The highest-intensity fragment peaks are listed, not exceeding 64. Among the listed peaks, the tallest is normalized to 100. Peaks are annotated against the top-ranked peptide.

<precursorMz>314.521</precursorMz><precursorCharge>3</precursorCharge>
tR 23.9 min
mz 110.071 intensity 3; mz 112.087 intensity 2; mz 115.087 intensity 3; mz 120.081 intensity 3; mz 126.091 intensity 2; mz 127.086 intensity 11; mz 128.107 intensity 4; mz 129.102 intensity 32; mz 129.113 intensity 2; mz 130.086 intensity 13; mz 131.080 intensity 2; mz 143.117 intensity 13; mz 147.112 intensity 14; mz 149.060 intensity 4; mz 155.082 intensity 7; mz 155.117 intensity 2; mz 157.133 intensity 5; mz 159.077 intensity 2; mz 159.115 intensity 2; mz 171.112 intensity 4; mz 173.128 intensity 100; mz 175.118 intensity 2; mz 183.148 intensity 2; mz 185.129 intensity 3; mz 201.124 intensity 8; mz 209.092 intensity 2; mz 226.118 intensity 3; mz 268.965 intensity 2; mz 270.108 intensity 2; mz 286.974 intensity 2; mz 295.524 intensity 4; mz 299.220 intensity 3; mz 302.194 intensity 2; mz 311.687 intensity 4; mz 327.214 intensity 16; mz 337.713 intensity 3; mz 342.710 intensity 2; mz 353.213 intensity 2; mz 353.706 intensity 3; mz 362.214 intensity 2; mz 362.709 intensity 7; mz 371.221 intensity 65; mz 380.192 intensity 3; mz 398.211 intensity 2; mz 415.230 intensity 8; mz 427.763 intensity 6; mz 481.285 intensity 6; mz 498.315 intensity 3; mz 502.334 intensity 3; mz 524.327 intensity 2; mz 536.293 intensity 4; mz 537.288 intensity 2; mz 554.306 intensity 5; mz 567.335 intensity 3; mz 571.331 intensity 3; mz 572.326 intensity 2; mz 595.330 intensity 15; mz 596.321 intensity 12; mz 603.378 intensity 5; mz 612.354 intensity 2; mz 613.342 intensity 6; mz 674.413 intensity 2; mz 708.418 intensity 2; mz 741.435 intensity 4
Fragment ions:
147.11  y1+
131.08  y2++
415.23  y4+
571.33  y5+
342.71  y6++
741.44  y7+
371.22  y7++
427.76  y8++
201.12  b2+
129.10  y1-H2O+
130.09  y1-NH3+
554.31  y5-NH3+
362.71  y7-NH3++
353.21  b4-H2O+
173.13  a2+
127.09  int. PG-CO
143.12  int. LG-CO
155.08  int. PG
171.11  int. LG
327.21  int. GLR
112.09  imm. R-NH3
129.11  imm. R
ID: SLGLRPGNK
Conf.: confident, 99%
Modifications: none | Calculated monoisotopic mass: 940.5454 Da | Share of listed intensity explained: 70% | Bonds covered: 7 of 8 | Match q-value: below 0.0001 | Precursor neutral mass: 940.541 Da

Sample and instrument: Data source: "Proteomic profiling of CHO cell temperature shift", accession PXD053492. Organism(s): Cricetulus griseus. Sample details: strain: CHO-K1 (monoclonal antibody producing); material: cells; medium: SFM-II; treatment: 37 °C (no shift). The digest was prepared with trypsin. The spectra come from Orbitrap Eclipse, and fragmentation was by HCD.